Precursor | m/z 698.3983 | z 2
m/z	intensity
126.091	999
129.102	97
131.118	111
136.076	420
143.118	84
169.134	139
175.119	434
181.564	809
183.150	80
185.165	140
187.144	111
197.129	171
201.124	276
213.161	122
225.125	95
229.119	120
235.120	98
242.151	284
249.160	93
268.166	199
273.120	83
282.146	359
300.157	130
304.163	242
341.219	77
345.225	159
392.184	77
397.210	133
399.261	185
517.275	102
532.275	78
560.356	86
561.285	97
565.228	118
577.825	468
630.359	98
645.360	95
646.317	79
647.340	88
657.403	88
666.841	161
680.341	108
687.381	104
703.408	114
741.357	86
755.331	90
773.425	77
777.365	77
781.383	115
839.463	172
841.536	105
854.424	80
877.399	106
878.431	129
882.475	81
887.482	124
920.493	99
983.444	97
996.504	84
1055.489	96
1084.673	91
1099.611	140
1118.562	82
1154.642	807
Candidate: IQPK(ac)EILLDER (99%)
Formula: C62H106N16O20
Share of listed intensity explained: 35%
Cleavages seen: 6 of 10
From protein: DNA mismatch repair protein MSH1, mitochondrial (MSH1, P25846)
Residues: 254-264
Species: Saccharomyces cerevisiae
Observed mass: 1394.782 Da
Labelled peaks: 175.12 [y1], 304.16 [y2], 532.28 [y4], 645.36 [y5], 887.48 [y7], 1154.64 [y9], 577.83 [y9++], 242.15 [b2], 225.13 [b2-NH3], 397.21 [internal-PK(ac)E], 126.09 [imm K(ac)-NH3], 143.12 [imm K(ac)]

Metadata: The biological material was derived from Saccharomyces cerevisiae. Recorded for this sample: material: cells; medium: medium lacking leucine and uracil. Proteins were digested with trypsin. Peptides were fragmented with HCD and the spectra were recorded on Orbitrap Eclipse.